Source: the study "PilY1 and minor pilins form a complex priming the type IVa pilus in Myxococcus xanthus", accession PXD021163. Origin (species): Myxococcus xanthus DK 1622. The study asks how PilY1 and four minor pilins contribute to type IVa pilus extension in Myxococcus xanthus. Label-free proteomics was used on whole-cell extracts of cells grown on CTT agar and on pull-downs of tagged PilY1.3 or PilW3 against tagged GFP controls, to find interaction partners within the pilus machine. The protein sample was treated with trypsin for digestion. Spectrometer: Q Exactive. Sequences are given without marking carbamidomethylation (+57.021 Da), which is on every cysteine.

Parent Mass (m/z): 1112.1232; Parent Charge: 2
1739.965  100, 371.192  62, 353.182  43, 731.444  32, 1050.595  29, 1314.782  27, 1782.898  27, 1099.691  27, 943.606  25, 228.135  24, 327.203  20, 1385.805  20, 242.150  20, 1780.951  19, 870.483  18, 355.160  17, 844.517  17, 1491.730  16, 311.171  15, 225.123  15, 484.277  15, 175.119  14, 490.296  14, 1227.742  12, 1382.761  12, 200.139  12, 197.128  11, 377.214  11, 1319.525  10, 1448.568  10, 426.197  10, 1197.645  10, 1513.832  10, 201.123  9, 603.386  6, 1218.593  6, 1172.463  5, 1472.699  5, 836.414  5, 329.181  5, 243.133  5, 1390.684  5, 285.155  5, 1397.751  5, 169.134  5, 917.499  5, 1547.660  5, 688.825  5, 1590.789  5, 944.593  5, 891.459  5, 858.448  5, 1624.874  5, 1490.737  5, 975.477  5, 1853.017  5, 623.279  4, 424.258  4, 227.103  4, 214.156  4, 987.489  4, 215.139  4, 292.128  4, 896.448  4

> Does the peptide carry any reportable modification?
Nope.

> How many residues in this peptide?
21 residues.

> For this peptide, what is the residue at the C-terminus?
Arginine, i.e. R.

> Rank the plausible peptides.
* ELQLPEQASQGVVLGALLTTR [near certain, 99%]

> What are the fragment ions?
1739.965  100 [y17], 371.192  62 [b3], 353.182  43 [b3-H2O], 731.444  32 [y7], 1050.595  29 [unknown], 1314.782  27 [y13], 1782.898  27 [unknown], 1099.691  27 [y11], 943.606  25 [y9], 228.135  24 [unknown], 327.203  20 [unknown], 1385.805  20 [y14], 242.150  20 [internal LQ], 1780.951  19 [unknown], 870.483  18 [y17(2+)], 355.160  17 [internal PEQ], 844.517  17 [y8], 1491.730  16 [unknown], 311.171  15 [unknown], 225.123  15 [b2-H2O], 484.277  15 [b4], 175.119  14 [y1], 490.296  14 [y4], 1227.742  12 [y12], 1382.761  12 [unknown], 200.139  12 [unknown], 197.128  11 [unknown], 377.214  11 [y3], 1319.525  10 [unknown], 1448.568  10 [unknown], 426.197  10 [internal PEQA], 1197.645  10 [unknown], 1513.832  10 [unknown], 201.123  9 [unknown], 603.386  6 [y5], 1218.593  6 [unknown], 1172.463  5 [unknown], 1472.699  5 [unknown], 836.414  5 [unknown], 329.181  5 [unknown], 243.133  5 [b2], 1390.684  5 [unknown], 285.155  5 [internal QGV], 1397.751  5 [unknown], 169.134  5 [unknown], 917.499  5 [unknown], 1547.660  5 [unknown], 688.825  5 [unknown], 1590.789  5 [unknown], 944.593  5 [unknown], 891.459  5 [b8-H2O], 858.448  5 [unknown], 1624.874  5 [y16-H2O], 1490.737  5 [unknown], 975.477  5 [unknown], 1853.017  5 [y18], 623.279  4 [unknown], 424.258  4 [unknown], 227.103  4 [internal PE], 214.156  4 [internal LQ-CO], 987.489  4 [unknown], 215.139  4 [a2], 292.128  4 [unknown], 896.448  4 [unknown]

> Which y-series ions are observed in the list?
y1, y3, y4, y5, y7, y8, y9, y11, y12, y13, y14, y17 and y18.